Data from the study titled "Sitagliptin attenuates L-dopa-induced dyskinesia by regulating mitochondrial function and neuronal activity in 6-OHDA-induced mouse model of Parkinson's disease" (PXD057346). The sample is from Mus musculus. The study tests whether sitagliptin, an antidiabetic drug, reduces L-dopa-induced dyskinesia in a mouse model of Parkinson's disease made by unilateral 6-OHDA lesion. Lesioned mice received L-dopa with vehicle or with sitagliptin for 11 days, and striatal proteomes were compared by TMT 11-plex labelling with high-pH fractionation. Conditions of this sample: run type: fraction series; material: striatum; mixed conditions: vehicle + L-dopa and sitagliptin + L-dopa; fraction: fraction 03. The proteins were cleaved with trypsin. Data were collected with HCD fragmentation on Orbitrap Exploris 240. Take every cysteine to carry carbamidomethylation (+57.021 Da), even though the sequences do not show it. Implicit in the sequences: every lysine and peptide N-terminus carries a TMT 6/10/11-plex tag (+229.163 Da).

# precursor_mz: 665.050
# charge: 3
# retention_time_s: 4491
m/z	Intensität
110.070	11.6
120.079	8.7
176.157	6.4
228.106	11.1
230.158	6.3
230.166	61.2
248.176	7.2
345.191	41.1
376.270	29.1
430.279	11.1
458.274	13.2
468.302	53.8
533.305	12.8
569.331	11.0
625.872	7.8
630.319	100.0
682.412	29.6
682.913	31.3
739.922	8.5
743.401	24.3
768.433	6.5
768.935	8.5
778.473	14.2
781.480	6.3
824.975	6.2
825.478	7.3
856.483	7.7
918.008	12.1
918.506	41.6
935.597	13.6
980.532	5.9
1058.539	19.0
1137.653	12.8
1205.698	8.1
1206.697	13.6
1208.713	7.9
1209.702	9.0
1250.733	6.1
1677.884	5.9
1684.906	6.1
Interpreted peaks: y1 = 376.270 | y4 = 935.597 | y4^2+ = 468.302 | y6 = 1137.653 | y6^2+ = 569.331 | y7 = 1250.733 | y7^2+ = 625.872 | y8^2+ = 682.412 | y9^2+ = 739.922 | y10^2+ = 768.433 | y11^2+ = 824.975 | b1 = 345.191 | b2 = 458.274 | b4 = 630.319 | b5 = 743.401 | b6 = 856.483 | b8 = 1058.539 | a2 = 430.279 | intact tag = 230.166 | y8^2+ isotope = 682.913 | y10^2+ isotope = 768.935 | y11^2+ isotope = 825.478
ID: DIGN(deam)IISDAMKK (very strong)
Molecular formula: C79[13C]12H156N17[15N]3O26S
Theoretical neutral mass: 1992.1534 Da
Protein's organism: Mus musculus
Measured neutral mass: 1992.128 Da